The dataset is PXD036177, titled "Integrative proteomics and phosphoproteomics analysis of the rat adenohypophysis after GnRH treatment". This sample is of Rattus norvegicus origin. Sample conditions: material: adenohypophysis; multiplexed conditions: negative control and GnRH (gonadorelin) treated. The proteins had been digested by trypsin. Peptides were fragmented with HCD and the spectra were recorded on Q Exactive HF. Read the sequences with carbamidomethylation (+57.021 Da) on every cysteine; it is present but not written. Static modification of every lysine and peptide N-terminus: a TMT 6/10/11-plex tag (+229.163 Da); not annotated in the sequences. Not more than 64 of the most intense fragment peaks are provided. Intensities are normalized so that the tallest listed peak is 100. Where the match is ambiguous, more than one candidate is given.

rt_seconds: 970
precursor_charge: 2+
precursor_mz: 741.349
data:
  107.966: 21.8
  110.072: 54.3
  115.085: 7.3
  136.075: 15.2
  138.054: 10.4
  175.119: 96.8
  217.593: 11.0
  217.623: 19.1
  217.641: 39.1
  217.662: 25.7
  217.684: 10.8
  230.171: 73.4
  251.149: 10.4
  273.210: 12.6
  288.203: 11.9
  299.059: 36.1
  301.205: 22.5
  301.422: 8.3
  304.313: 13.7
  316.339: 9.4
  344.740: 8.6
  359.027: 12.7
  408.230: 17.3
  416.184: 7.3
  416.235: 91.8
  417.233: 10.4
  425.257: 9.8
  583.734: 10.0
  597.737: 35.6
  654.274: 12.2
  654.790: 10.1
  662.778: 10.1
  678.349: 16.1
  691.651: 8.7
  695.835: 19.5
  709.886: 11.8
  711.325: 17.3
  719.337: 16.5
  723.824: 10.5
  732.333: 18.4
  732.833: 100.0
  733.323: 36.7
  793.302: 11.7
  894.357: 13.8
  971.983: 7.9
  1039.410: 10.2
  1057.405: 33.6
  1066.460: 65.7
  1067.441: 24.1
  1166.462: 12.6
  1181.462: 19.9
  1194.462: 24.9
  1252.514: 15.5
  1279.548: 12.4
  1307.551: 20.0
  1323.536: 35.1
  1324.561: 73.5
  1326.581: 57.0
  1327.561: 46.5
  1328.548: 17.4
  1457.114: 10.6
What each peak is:
175.119	y1
288.203	y2
425.257	y3
1066.460	y8
1181.462	y9
301.205	b1
416.235	b2
793.302	b5
894.357	b6
1057.405	b7
1194.462	b8
597.737	b8^2
1307.551	b9
654.274	b9^2
408.230	y3-NH3
1039.410	b7-H2O
273.210	a1
732.333	p-H2O^2
732.833	p-NH3^2
251.149	int(HL)
110.072	imm H
136.075	imm Y
Proposed peptide: ADCGCTYHLR
How sure: 99%
PTMs: only the fixed ones; Elemental formula: C58[13C]4H97N18[15N]O19S2; Calculated mass: 1480.6754 Da; Share of listed intensity explained: 47%; Cleavages seen: 7 of 9; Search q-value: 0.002; Taxon: Rattus norvegicus; Measured neutral mass: 1480.683 Da; Residues whose order the peaks leave open: C3-C5